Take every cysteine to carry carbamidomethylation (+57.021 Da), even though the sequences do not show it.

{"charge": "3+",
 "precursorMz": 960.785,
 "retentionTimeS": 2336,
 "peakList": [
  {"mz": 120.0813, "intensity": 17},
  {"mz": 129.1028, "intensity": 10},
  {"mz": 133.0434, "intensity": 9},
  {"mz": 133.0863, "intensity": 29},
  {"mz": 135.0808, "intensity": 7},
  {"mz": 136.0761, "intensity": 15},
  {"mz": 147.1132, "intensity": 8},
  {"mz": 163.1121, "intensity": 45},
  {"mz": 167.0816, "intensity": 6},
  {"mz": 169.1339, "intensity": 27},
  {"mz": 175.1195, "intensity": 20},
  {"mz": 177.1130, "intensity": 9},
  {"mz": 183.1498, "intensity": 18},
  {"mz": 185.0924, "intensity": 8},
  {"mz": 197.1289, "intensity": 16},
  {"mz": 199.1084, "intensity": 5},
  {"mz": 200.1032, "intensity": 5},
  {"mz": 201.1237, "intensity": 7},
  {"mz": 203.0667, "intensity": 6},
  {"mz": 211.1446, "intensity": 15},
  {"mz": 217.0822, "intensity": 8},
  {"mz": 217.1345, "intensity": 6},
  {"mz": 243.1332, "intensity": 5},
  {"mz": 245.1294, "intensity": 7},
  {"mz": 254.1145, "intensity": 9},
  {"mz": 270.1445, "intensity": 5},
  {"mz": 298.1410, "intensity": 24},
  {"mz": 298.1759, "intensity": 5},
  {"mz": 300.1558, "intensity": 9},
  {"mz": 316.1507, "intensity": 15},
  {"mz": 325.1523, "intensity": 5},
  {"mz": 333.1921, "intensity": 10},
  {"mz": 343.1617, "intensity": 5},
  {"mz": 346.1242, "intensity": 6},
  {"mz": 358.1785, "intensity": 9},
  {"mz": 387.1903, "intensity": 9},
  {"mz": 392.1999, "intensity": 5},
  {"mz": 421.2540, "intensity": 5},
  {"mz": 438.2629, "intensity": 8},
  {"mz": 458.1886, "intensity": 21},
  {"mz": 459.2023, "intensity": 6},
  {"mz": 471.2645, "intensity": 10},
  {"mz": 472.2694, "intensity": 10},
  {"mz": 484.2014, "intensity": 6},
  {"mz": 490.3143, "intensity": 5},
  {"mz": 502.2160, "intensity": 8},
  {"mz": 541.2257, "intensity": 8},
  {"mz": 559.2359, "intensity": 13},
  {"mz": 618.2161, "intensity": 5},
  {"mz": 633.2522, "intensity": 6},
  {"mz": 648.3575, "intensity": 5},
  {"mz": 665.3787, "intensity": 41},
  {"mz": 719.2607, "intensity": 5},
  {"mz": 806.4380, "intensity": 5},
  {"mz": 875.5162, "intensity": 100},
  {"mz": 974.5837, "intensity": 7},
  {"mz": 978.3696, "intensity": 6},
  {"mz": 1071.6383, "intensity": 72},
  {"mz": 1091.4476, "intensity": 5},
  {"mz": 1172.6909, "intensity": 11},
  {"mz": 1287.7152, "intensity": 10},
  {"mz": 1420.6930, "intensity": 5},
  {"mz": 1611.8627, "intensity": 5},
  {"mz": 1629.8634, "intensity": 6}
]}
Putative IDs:
* DSLADMSEELCPSSADTPVPLPFFVR, confident
Modified residues: only the fixed ones | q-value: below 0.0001 | Source protein: E3 ubiquitin-protein ligase HECTD3 (HECTD3, Q5T447) | Protein's organism: Homo sapiens | Observed mass: 2879.333 Da | Order not fixed by the main ion series: D1-S2, S7-E9, P12-A15, P20-L21, P22-F23, F24-V25
Assigned peaks:
120.0813: imm. F
133.0434: imm. C(cam)
167.0816: internal-PS-H2O
169.1339: internal-PV-CO
175.1195: y1
183.1498: internal-PL-CO
185.0924: internal-PS
197.1289: internal-PV
199.1084: internal-TP
201.1237: internal-SL
203.0667: b2
211.1446: internal-PL
217.0822: internal-SE
217.1345: internal-PF-CO
243.1332: internal-EL
245.1294: internal-PF
298.1410: b3-H2O
298.1759: internal-TPV
300.1558: internal-LAD
316.1507: b3
333.1921: y5++
343.1617: internal-PSSA
346.1242: internal-SEE
387.1903: b4
392.1999: internal-PFF
421.2540: y3
438.2629: y7++
458.1886: internal-PSSAD
484.2014: b5-H2O
502.2160: b5
559.2359: internal-PSSADT
633.2522: b6
648.3575: y5-NH3
665.3787: y5
806.4380: y15-H2O++
875.5162: y7
974.5837: y8
978.3696: b9
1071.6383: y9
1091.4476: b10
1172.6909: y10
1287.7152: y11
1611.8627: y15-H2O
1629.8634: y15

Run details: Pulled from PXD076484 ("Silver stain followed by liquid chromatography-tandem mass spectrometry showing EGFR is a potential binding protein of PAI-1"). Sample organism: Homo sapiens. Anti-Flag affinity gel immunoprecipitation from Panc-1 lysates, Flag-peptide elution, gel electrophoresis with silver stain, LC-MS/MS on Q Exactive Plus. Sample details: strain: Panc-1; material: pancreatic ductal adenocarcinoma cells; treatment: pull-down with bait Flag-PAI-1; extract: anti-Flag immunoprecipitate. The peptides come from proteins digested with trypsin. The mass spectrometer used was Q Exactive Plus, with HCD as the fragmentation method.